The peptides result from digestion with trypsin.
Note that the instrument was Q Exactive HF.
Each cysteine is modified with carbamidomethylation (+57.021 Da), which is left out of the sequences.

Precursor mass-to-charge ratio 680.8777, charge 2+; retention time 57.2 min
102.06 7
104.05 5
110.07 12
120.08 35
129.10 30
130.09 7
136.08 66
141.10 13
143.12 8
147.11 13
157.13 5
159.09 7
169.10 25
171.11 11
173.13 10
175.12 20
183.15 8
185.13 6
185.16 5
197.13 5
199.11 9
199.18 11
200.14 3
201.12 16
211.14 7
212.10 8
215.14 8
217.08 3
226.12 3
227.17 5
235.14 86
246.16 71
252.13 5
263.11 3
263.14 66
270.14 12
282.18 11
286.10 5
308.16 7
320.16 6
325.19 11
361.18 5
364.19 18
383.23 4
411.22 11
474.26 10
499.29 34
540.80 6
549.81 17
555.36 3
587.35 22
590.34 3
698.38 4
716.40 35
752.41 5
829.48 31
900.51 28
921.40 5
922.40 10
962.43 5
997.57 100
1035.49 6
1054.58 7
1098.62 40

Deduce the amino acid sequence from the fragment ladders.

Converting the precursor at m/z 680.8777 (2+) to neutral mass gives 1359.741 Da.

Stepping through the y ions from the C-terminus, beginning from water plus a proton (19.018):
y1 175.12: +156.10 = R
y2 246.16: +71.04 = A
y3 361.18: +115.02 = D
y4 474.26: +113.08 = L/I
y5 587.35: +113.09 = L/I
y6 716.40: +129.05 = E
y7 829.48: +113.08 = L/I
y8 900.51: +71.03 = A
y9 997.57: +97.06 = P
y10 1098.62: +101.05 = T
From the last y ion to the intact peptide (MH+): 262.13 = a gap (could be V + Y, in either order)

Start at 1.007 (a proton) and follow the b series from the N-terminus:
b2 263.14: +262.13 = a gap (could be V + Y, in either order)
b3 364.19: +101.05 = T

These singly charged ions give only part of the sequence: <gap 262.13>TPALELLDAR. Mass does not tell L from I, so L stands for either.

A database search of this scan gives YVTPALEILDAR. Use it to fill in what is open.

YV accounts for the 262.13 gap (calc. 262.132).
The peptide's calculated mass is 1359.740 Da.

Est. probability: 0.99
Labelled peaks: 102.06 (Imm-E), 136.08 (Imm-Y), 141.10 (internal-PA-28), 157.13 (internal-AL-28), 169.10 (internal-PA), 171.11 (internal-TP-28), 173.13 (internal-VT-28), 175.12 (y1), 185.13 (internal-AL), 199.11 (internal-TP), 199.18 (internal-IL-28), 201.12 (internal-VT), 227.17 (internal-IL), 235.14 (a2), 246.16 (y2), 252.13 (internal-TPA-18), 263.14 (b2), 270.14 (internal-TPA), 282.18 (internal-PAL), 361.18 (y3), 364.19 (b3), 383.23 (internal-TPAL), 411.22 (internal-PALE), 474.26 (y4), 499.29 (y9^2+), 540.80 (y10-18^2+), 549.81 (y10^2+), 587.35 (y5), 590.34 (y11-18^2+), 698.38 (y6-18), 716.40 (y6), 829.48 (y7), 900.51 (y8), 997.57 (y9), 1098.62 (y10)